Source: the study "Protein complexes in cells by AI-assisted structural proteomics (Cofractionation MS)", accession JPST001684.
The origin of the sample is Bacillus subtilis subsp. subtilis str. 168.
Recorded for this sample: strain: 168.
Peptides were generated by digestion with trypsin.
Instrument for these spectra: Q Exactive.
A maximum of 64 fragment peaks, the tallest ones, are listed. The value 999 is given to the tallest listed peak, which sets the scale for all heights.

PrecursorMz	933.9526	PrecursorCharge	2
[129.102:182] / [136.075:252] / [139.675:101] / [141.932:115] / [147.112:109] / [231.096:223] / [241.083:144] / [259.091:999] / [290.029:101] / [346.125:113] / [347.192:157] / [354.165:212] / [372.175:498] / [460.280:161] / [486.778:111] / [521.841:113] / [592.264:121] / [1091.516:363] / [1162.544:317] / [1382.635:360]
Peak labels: y1 at 147.11, y3 at 347.19, y10 at 1091.52, y11 at 1162.54, y13 at 1382.64, b2 at 259.09, b3 at 372.18, y1-H2O at 129.10, b2-H2O at 241.08, b3-H2O at 354.17, a2 at 231.10, immonium Y at 136.08
ID: EEIIGYASTADQELAEK
Conf.: confident
Mods: none
Mass error: +0.6 ppm
Intensity explained: 80%
Bond coverage: 7 of 16
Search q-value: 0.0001
Protein match: 1-pyrroline-5-carboxylate dehydrogenase (rocA, P39634)
Organism: Bacillus subtilis
Observed mass: 1865.891 Da
Residues whose order the peaks leave open: G5-Y6, S8-L14, A15-E16